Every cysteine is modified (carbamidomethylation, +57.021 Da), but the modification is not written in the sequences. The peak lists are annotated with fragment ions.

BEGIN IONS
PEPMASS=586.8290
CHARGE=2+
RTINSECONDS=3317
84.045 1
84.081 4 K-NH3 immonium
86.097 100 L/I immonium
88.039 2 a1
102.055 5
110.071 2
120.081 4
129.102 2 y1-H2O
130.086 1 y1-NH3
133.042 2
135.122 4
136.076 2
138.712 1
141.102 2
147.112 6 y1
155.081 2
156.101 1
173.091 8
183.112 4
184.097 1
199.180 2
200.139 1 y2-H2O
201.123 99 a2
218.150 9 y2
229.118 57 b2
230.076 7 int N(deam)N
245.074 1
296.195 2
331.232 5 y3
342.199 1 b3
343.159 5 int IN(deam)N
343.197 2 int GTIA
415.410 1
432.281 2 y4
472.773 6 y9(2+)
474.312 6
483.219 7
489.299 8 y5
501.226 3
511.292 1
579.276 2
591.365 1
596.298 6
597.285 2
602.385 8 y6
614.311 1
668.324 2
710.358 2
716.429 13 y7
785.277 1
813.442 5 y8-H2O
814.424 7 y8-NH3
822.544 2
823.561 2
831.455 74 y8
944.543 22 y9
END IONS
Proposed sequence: DLIN(deam)NLGTIAK [0.98]
Calculated monoisotopic mass: 1171.6449 Da; Precursor mass error: -1.2 ppm; Explained intensity: 84%; Bonds covered: 9 of 10

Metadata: The sample was taken from Homo sapiens. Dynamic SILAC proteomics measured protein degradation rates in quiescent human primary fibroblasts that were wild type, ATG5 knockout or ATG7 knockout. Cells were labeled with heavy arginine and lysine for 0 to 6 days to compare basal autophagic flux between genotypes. Sample details: strain: HCA2-hTert; material: primary fibroblasts; genotype: ATG7 knockout; treatment: heavy SILAC labeling (13C6 Arg, 13C6 Lys); time: 2 days of labeling; medium: SILAC MEM with 15% dialyzed FBS; setting: confluent quiescent culture. Fragmentation type: HCD.